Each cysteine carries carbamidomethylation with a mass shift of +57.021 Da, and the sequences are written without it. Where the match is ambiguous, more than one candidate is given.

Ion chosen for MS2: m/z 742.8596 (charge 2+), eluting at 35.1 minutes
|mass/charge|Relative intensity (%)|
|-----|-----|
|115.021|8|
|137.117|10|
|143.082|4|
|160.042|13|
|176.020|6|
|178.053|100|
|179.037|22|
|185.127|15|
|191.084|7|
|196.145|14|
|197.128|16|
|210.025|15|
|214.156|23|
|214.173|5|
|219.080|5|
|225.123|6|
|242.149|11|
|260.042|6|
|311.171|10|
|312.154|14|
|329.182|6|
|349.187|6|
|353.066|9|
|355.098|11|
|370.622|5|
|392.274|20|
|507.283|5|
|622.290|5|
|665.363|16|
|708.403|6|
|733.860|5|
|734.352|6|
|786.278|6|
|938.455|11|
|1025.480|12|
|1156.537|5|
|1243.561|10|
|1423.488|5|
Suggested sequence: QLSMSSADSADAK(+8.01)R(+10.01)
Confidence: secure, 99%
Chemical formula: C45[13C]12H99N13[15N]6O24S
Theoretical neutral mass: 1483.7056 Da
Error: -0.6 ppm
Explained intensity: 38%
Backbone bonds with an ion: 7 of 13
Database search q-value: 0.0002
Protein match: Protein PRRC2B (PRRC2B, Q5JSZ5)
Position in protein: 414-427
Residues whose order the peaks leave open: Q1-L2, S6-D8, S9-D11, A12-K13
Annotation:
m/z 214.16: a2
m/z 392.27: y3
m/z 665.36: y6
m/z 185.13: y1
m/z 312.15: b3-NH3
m/z 1025.48: y10
m/z 242.15: b2
m/z 938.46: y9
m/z 311.17: b3-H2O
m/z 1243.56: y12
m/z 734.35: precursor-NH3²⁺
m/z 225.12: b2-NH3
m/z 329.18: b3
m/z 733.86: precursor-H2O²⁺
m/z 622.29: y12²⁺
m/z 1156.54: y11

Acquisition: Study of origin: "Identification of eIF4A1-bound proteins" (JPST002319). Source species: Homo sapiens. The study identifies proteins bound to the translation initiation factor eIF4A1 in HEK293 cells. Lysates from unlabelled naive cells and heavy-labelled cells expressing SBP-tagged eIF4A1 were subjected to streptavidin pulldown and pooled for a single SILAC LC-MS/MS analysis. SILAC labelling (light naive, heavy SBP-eIF4A1); streptavidin pulldown from lysates; pulldowns pooled; LC-MS/MS on Q Exactive. Sample details: strain: HEK293; material: cells; extract: streptavidin pulldown; silac mix: light naive cells vs heavy SBP-tagged eIF4A1-expressing cells. Digestion of the proteins employed trypsin. Instrument for these spectra: Q Exactive.